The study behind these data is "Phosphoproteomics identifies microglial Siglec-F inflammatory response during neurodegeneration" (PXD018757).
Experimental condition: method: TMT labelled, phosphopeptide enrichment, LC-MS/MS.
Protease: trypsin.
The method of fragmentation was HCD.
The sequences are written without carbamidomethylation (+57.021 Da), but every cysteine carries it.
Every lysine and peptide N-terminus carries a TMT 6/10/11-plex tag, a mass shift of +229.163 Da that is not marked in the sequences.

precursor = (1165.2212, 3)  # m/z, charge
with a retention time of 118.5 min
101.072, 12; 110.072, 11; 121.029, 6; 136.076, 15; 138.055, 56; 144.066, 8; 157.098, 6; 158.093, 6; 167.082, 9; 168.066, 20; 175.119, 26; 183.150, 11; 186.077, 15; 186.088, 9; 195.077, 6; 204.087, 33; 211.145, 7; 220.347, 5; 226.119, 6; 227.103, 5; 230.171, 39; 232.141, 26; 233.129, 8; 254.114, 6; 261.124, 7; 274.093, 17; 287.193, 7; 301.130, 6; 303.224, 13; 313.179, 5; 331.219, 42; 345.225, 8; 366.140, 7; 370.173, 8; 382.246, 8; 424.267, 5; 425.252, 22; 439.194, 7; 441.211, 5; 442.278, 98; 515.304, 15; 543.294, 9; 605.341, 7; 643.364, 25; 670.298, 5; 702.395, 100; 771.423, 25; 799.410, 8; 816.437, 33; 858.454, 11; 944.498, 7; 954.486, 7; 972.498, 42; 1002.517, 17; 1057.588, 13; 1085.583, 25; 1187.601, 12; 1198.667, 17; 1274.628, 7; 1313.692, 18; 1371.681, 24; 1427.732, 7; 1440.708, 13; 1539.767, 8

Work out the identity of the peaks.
{"y6": 702.395, "y4": 442.278, "b7": 972.498, "b1": 331.219, "cleaved tag": 230.171, "y7": 816.437, "y2": 232.141, "y1": 175.119, "b8": 1085.583, "b5": 771.423, "b4": 643.364, "y12": 1371.681, "y4-17": 425.252, "b10": 1313.692, "b9": 1198.667, "y8": 1002.517, "b3": 515.304, "imm Y": 136.076, "a8": 1057.588, "a1": 303.224, "y13-98": 1440.708, "y10": 1187.601, "imm Q": 101.072, "internal PL-28": 183.150, "b6": 858.454, "internal GQ": 186.088, "internal PY-28": 233.129, "internal PSGQ": 370.173, "y3": 345.225, "y14-98": 1539.767, "y7-17": 799.410, "internal PY": 261.124, "y5": 605.341, "y11": 1274.628, "b7-18": 954.486, "b11": 1427.732, "a7": 944.498, "internal PL": 211.145, "internal WN": 301.130, "y1-17": 158.093, "y4-18": 424.267, "internal PSQQ": 441.211, "internal PSGQWN": 670.298}

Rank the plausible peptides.
  TPSQQSNILDNGQEDVS(ph)PSGQWNPYPLGR (prob. 99%)

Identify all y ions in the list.
y1, y2, y3, y4, y5, y6, y7, y8, y10, y11 and y12.

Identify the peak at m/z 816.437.
The m/z 816.437 peak is y7, meaning the last 7 residues (NPYPLGR), charge 1+.

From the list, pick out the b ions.
b1, b3, b4, b5, b6, b7, b8, b9, b10 and b11.

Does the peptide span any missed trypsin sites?
None were missed.